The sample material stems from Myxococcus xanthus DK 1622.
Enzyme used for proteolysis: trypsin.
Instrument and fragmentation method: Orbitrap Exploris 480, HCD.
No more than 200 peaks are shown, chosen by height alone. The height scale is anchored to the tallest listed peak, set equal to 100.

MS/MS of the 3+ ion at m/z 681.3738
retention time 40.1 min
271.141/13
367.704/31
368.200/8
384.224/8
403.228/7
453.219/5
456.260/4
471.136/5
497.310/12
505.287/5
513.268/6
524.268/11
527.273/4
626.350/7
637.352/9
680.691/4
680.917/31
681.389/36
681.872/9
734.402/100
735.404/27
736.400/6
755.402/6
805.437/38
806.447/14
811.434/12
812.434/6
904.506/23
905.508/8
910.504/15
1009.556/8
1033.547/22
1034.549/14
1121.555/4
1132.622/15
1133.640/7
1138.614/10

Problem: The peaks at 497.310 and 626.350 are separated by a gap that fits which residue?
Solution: Observed 129.040, residue mass 129.043, matched to glutamate (E).

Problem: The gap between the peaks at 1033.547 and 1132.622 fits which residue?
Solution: With a residue mass of 99.068, valine (V) matches the gap of 99.075.

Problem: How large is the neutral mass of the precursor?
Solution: M = (m/z − 1.00728) × 3 = 2041.100 Da.

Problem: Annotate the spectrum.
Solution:
  453.219 y3+ +FMR
  524.268 y4+ +A
  637.352 y5+ +L
  734.402 y6+ +P
  367.704 y6++
  805.437 y7+ +A
  403.228 y7++
  904.506 y8+ +V
  1033.547 y9+ +E
  1132.622 y10+ +V
  271.141 b3+ +AAQ
  384.224 b4+ +L
  497.310 b5+ +L
  626.350 b6+ +E
  811.434 b8+ +QG
  910.504 b9+ +V
  1009.556 b10+ +V
  1138.614 b11+ +E
  735.404 y6+ isotope
  806.447 y7+ isotope
  812.434 b8+ isotope
  905.508 y8+ isotope
  1034.549 y9+ isotope

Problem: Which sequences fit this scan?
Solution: {"AAQLLEQGVVEVAPLAFMR": "very high, 99%"}

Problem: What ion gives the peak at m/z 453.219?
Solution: m/z 453.219 = y3+; the last 3 residues (FMR), charge 1+.